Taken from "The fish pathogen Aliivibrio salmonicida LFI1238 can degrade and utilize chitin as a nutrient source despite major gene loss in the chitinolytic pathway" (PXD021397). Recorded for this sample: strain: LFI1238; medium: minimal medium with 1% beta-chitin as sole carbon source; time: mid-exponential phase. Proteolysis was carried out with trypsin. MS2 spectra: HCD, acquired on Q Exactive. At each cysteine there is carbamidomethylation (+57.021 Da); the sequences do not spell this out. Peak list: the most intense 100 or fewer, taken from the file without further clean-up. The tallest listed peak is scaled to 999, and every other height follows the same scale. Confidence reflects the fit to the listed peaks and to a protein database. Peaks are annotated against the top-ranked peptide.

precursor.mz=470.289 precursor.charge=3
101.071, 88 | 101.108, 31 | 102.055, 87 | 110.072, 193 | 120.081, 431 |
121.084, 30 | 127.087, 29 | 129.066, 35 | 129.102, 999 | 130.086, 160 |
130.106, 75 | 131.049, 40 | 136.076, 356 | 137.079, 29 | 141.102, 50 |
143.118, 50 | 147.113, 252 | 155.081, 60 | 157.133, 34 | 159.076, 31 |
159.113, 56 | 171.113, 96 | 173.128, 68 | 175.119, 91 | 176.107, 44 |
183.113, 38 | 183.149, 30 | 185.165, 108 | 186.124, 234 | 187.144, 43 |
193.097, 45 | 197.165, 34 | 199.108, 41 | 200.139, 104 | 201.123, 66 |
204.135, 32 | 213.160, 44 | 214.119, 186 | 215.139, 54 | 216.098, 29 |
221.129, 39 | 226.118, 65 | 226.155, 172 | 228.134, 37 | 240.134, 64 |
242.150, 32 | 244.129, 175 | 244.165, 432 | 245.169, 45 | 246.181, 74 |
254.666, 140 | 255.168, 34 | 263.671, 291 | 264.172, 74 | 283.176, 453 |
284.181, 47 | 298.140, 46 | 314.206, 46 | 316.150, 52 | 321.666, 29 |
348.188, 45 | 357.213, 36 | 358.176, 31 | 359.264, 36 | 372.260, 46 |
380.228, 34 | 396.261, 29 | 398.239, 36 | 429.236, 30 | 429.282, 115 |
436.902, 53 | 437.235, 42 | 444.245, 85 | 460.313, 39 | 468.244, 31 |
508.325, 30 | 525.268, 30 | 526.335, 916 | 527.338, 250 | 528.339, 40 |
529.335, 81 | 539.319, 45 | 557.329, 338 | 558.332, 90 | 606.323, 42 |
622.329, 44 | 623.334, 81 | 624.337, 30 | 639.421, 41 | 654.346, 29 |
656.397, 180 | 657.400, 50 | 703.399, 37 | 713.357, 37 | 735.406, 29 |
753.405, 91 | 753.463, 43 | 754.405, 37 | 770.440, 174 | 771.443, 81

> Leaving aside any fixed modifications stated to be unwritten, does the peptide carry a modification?
Nope.

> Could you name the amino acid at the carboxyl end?
K (lysine).

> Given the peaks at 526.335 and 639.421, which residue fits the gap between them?
The gap is 113.086, which matches leucine or isoleucine (L/I), residue mass 113.084.

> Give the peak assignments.
y1-H2O	129.102
y5	526.335
internal PGK	283.176
y2	244.165
b5	557.329
y5(2+)	263.671
y1	147.113
y5 iso1	527.338
b6	656.397
b2	244.129
b7	770.440
y2-H2O	226.155
y1-NH3	130.086
y4	429.282
b5 iso1	558.332
b4	444.245
b7 iso1	771.443
a5	529.335
y1-H2O iso1	130.106
y5(2+) iso1	264.172
b2-H2O	226.118
internal DSL	316.150
b6 iso1	657.400
internal PGK iso1	284.181
internal DSL-H2O	298.140
y3	372.260
internal SLI	314.206
y2 iso1	245.169
b5-H2O	539.319
y7	753.463
y6	639.421
y5 iso2	528.339
internal PGKP	380.228
a1	101.108
internal DSLI	429.236
internal LPGK	396.261

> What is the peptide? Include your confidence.
* KDSLIVNLPGKPK (99%)

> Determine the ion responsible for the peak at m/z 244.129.
Assignment for m/z 244.129: b2, i.e. the first 2 residues (KD), charge 1+.